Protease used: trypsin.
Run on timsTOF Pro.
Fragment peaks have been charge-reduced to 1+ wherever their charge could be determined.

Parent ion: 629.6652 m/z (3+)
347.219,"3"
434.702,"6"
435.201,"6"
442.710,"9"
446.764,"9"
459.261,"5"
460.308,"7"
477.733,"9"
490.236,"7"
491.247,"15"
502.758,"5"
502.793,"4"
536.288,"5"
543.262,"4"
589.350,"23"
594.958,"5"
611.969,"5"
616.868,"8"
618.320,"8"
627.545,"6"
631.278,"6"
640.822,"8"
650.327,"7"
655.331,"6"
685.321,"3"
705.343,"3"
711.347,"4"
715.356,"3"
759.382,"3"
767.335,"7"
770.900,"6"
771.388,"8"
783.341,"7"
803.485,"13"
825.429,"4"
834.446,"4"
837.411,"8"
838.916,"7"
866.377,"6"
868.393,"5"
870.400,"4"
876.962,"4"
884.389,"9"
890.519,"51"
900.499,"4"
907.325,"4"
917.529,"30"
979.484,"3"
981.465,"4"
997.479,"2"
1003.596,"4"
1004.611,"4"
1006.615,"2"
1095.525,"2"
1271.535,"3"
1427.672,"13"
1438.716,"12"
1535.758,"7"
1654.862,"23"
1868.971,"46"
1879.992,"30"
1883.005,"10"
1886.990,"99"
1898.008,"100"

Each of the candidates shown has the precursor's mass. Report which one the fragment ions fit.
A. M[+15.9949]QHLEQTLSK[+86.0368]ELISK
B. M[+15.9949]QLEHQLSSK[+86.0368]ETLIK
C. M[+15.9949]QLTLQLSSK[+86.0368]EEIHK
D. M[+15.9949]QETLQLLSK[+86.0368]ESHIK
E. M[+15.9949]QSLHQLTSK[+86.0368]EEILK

M[+15.9949]QHLEQTLSK[+86.0368]ELISK, labeled A. Matches among the b and y ions: 11 for A, 2 for B, 2 for C, 0 for D and 0 for E.

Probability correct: 0.90
Annotation: 460.308 [y4]; 589.350 [y5]; 803.485 [y6]; 890.519 [y7]; 1003.596 [y8]; 616.868 [y10 2+]; 783.341 [b6]; 884.389 [b7]; 997.479 [b8]; 1427.672 [b11]; 770.900 [b12 2+]; 866.377 [b7-H2O]; 979.484 [b8-H2O]; 490.236 [b8-H2O 2+]; 640.822 [b10-H2O 2+]; 705.343 [b11-H2O 2+]; 1886.990 [precursor]